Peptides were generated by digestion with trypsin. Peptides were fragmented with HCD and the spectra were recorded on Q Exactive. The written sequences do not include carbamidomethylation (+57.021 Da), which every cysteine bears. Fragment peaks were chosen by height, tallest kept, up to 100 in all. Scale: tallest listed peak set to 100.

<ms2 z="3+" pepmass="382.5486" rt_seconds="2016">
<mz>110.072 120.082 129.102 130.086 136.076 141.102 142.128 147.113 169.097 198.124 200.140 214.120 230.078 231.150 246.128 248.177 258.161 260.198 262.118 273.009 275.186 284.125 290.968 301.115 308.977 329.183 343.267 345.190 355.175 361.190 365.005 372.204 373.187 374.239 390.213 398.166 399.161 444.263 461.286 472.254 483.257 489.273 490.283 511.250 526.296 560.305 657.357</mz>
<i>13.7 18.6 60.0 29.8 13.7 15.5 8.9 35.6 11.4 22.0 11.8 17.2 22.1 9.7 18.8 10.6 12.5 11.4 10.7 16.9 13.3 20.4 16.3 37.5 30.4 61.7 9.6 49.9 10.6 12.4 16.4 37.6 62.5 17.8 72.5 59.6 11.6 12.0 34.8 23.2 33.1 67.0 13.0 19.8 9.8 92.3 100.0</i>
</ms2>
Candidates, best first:
1) KFNVPADNIK (99%)
PTMs: none
Monoisotopic mass: 1144.6241 Da
Error: -0.1 ppm
Intensity explained: 66%
Residues whose order the peaks leave open: K1-N3, A6-D7
Ions assigned: 147.113 (y1 +K) | 260.198 (y2 +I) | 374.239 (y3 +N) | 560.305 (y5 +AD) | 657.357 (y6 +P) | 329.183 (y6 2+) | 390.213 (b3 +KFN) | 129.102 (y1-H2O) | 130.086 (y1-NH3) | 258.161 (b2-H2O) | 372.204 (b3-H2O) | 373.187 (b3-NH3) | 472.254 (b4-NH3) | 248.177 (a2) | 141.102 (internal PA-CO) | 169.097 (internal PA) | 214.120 (internal NV) | 230.078 (internal DN) | 262.118 (internal FN) | 284.125 (internal PAD) | 301.115 (internal ADN) | 361.190 (internal FNV) | 398.166 (internal PADN) | 511.250 (internal PADNI) | 120.082 (imm. F)